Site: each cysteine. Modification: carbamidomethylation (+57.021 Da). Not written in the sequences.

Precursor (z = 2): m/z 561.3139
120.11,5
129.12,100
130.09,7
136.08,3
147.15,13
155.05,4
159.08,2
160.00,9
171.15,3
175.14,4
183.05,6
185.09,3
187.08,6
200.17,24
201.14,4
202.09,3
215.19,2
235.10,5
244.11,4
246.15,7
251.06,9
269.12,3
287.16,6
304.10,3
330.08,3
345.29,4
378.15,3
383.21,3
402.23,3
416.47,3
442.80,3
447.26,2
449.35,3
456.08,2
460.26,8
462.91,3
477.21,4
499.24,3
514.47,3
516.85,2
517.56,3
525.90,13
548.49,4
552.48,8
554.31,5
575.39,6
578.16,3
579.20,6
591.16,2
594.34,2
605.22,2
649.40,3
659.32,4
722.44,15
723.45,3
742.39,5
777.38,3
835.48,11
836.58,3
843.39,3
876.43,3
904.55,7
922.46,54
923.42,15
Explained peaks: 120.11 -> Imm-F, 129.12 -> y1-H2O+, 147.15 -> y1+, 183.05 -> b2-NH3+, 200.17 -> b2+, 246.15 -> y2+, 269.12 -> b3-H2O+, 287.16 -> b3+, 345.29 -> y3+, 383.21 -> b4-NH3+, 460.26 -> y4+, 525.90 -> y9++, 575.39 -> y5+, 722.44 -> y6+, 723.45 -> y6+ isotope, 777.38 -> b7+, 835.48 -> y7+, 836.58 -> y7+ isotope, 876.43 -> b8+, 904.55 -> y8-H2O+, 922.46 -> y8+, 923.42 -> y8+ isotope
Sequences that fit:
* AKSLFDDVVK, probability 0.99
Modified residues: none
Chemical formula: C51H84N12O16
Calculated mass: 1120.6128 Da
Explained intensity: 66%
Cleavages seen: 9 of 9
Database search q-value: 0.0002
From protein: DUF883 domain-containing protein (N4G62_00810, A0ABU5LLD1)
Location: 129-138
Observed mass: 1120.613 Da
Stretches of unproven order: none

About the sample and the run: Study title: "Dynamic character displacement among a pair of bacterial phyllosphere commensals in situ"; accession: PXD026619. Species listed for the study: Rhizobium sp. Leaf68 and Sphingomonas sp. Leaf257. Proteolysis: trypsin. Recorded with HCD fragmentation (instrument: Orbitrap Fusion). Fragment m/z values are accurate only to about 0.5.